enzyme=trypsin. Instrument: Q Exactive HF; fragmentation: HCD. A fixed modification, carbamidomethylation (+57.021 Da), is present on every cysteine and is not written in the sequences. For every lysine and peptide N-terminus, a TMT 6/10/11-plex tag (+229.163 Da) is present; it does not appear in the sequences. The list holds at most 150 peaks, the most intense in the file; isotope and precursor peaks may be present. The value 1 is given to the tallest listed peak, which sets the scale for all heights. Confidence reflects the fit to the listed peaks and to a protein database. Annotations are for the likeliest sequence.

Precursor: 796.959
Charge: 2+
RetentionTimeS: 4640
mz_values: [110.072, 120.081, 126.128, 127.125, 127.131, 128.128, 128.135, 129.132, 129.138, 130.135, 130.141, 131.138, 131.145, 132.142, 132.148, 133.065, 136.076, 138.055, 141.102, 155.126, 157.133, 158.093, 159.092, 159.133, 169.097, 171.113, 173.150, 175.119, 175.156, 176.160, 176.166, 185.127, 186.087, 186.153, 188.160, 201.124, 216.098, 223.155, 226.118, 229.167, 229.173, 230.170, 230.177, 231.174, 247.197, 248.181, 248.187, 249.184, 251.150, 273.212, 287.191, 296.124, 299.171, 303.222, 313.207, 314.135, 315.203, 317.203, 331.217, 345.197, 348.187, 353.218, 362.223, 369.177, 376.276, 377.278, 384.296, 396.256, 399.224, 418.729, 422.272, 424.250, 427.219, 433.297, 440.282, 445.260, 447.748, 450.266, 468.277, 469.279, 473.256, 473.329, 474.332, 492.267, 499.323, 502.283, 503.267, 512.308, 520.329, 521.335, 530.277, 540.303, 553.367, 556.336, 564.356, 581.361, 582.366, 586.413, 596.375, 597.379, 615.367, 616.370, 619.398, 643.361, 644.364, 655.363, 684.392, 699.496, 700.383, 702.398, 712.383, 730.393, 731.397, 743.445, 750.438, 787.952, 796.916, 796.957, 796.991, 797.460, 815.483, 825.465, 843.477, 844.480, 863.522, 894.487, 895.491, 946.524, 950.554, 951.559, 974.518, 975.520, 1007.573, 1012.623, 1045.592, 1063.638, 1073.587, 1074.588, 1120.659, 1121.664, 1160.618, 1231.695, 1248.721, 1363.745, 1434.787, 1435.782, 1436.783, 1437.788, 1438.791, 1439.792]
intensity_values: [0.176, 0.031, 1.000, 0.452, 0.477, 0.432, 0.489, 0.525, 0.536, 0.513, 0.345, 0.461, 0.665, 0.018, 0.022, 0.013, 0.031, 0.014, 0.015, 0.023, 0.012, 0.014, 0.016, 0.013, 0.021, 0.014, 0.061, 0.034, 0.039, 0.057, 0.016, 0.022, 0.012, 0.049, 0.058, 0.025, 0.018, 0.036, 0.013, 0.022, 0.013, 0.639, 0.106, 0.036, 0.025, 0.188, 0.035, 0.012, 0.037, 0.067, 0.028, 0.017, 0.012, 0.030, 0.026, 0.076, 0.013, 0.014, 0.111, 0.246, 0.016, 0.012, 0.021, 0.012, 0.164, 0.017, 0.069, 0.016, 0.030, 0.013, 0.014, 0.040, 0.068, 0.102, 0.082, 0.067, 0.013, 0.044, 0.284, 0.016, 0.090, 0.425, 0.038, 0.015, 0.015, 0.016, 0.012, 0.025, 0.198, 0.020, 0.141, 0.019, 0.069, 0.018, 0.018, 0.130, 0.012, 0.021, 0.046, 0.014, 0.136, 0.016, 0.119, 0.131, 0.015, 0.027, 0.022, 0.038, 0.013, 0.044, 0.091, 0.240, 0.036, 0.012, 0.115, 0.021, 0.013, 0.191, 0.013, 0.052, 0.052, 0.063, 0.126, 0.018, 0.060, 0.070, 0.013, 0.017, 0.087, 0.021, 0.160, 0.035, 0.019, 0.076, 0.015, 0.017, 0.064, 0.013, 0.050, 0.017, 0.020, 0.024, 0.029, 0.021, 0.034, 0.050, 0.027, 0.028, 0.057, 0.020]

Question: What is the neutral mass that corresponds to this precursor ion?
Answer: Applying (m/z − 1.00728) × 2 yields 1591.903 Da.

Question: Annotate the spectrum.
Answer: [(376.28, "y1"), (433.30, "y2"), (520.33, "y3"), (619.40, "y4"), (750.44, "y5"), (863.52, "y6"), (950.55, "y7"), (1063.64, "y8"), (1120.66, "y9"), (1248.72, "y10"), (345.20, "b1"), (473.26, "b2"), (530.28, "b3"), (643.36, "b4"), (730.39, "b5"), (843.48, "b6"), (974.52, "b7"), (1073.59, "b8"), (1160.62, "b9"), (1231.70, "y10-NH3"), (712.38, "b5-H2O"), (825.47, "b6-H2O"), (317.20, "a1"), (445.26, "a2"), (502.28, "a3"), (615.37, "a4"), (702.40, "a5"), (815.48, "a6"), (946.52, "a7"), (1045.59, "a8"), (787.95, "prec-H2O^2+"), (796.96, "prec^2+"), (299.17, "int QGL"), (230.17, "intact tag"), (126.13, "tag reporter"), (127.13, "tag reporter"), (127.13, "tag reporter"), (128.13, "tag reporter"), (128.14, "tag reporter"), (129.13, "tag reporter"), (129.14, "tag reporter"), (130.14, "tag reporter"), (130.14, "tag reporter"), (131.14, "tag reporter"), (131.15, "tag reporter"), (132.14, "tag reporter M+1"), (132.15, "tag reporter M+1"), (231.17, "intact tag M+1"), (377.28, "y1 M+1"), (521.34, "y3 M+1"), (616.37, "a4 M+1"), (644.36, "b4 M+1"), (731.40, "b5 M+1"), (797.46, "prec^2+ M+1"), (844.48, "b6 M+1"), (951.56, "y7 M+1"), (975.52, "b7 M+1"), (1074.59, "b8 M+1"), (1121.66, "y9 M+1")]

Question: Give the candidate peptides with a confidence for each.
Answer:
#1 DQGLSIMVSGK, confident

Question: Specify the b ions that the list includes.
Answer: b1, b2, b3, b4, b5, b6, b7, b8 and b9.

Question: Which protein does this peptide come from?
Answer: Vigilin (HDLBP, Q00341), residues 122 to 132.

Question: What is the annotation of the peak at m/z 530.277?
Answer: m/z 530.277: b3, the first 3 residues (DQG), charge 1+.